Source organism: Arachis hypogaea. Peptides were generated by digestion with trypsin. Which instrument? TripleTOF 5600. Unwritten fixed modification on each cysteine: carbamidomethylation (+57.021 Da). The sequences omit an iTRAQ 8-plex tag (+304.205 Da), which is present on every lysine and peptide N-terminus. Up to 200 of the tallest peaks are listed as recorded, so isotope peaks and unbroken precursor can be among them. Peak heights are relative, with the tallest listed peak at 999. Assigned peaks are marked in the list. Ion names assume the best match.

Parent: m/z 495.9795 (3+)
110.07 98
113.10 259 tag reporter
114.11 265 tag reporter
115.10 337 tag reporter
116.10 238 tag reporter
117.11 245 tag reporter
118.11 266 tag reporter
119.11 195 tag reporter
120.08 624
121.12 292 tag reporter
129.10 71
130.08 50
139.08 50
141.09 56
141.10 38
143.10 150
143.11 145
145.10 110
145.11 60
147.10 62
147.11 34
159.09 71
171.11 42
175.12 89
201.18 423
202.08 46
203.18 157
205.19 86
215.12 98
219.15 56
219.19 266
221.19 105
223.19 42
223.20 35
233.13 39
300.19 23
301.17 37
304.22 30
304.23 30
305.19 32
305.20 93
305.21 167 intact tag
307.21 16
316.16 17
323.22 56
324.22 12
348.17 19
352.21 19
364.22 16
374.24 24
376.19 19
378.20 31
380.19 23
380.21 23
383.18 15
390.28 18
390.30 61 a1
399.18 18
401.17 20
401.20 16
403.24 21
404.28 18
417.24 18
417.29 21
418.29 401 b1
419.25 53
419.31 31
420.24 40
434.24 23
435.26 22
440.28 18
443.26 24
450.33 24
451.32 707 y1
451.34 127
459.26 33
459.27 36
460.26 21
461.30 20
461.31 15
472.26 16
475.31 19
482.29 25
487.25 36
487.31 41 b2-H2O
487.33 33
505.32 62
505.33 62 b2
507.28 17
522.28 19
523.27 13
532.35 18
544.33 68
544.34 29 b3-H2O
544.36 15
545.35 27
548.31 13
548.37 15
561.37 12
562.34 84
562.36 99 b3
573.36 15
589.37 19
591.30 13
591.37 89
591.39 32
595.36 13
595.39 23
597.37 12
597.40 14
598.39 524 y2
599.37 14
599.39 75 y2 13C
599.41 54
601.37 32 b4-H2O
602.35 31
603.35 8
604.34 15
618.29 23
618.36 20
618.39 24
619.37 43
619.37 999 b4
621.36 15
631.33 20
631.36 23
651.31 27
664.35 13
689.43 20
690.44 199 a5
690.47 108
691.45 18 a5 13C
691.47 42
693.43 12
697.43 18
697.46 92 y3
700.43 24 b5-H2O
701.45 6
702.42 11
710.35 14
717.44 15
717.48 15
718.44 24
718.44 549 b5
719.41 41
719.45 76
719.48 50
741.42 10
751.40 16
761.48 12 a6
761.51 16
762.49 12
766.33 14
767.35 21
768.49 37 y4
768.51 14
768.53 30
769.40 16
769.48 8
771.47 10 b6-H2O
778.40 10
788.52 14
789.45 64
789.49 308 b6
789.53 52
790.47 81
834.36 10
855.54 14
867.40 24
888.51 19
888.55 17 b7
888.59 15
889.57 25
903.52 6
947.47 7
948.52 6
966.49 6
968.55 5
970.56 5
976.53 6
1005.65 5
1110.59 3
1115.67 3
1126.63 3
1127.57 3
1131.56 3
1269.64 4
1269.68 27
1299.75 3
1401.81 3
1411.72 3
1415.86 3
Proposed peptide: LSGGVAVFK [99%]
Share of listed intensity explained: 51%
Order not shown by the fragments: none